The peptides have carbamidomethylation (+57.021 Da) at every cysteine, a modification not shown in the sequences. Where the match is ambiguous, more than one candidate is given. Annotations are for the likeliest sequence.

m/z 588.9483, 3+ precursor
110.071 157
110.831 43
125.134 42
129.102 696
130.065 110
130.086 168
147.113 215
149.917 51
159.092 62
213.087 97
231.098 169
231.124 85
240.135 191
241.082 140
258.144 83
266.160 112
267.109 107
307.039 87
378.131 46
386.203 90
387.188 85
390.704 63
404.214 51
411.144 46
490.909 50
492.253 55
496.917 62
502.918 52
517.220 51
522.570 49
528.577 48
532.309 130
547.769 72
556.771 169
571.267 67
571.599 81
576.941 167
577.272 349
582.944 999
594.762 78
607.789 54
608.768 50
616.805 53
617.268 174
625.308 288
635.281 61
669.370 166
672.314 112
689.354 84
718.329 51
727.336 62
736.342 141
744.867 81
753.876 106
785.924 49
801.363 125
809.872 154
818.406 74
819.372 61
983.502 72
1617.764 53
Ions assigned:
y1 +K	147.113
y3 +QE	404.214
y4 +K	532.309
y5 +H	669.370
y7 +WQ	983.502
y7^2	492.253
y9^2 +HE	625.308
y10^2 +K	689.354
y11^2 +E	753.876
y11^3	502.918
b9^2	617.268
b12^2 +KQE	809.872
y1-H2O	129.102
y1-NH3	130.086
y2-H2O	258.144
y3-H2O	386.203
y3-NH3	387.188
y6-NH3^2	390.704
y8-H2O^2	547.769
y11-H2O^2	744.867
y12-H2O	1617.764
b2-H2O	241.082
b5-H2O	635.281
b10-H2O^2	672.314
b11-H2O^2	736.342
a2	231.098
precursor-H2O^3	582.944
internal-KH	266.160
internal-HE	267.109
immonium H	110.071
immonium W	159.092
Rank 1: EEEKHEWQHKQEK
P(correct): 99%
Modifications: none | Chemical formula: C76H113N23O26 | Monoisotopic mass: 1763.8227 Da | Mass error: +0.2 ppm | Share of listed intensity explained: 66% | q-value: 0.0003 | Observed mass: 1763.823 Da | Residues whose order the peaks leave open: H5-E6, W7-Q8, Q11-E12

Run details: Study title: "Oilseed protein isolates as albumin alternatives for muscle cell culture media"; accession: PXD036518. The sample: organism: Glycine max; material: soybean protein isolate; extract: alkaline extraction, acid precipitation, soluble at pH 7.2, ultrafiltration 3 kDa. The proteins were cleaved with trypsin. Acquired on Orbitrap Exploris 480 with HCD.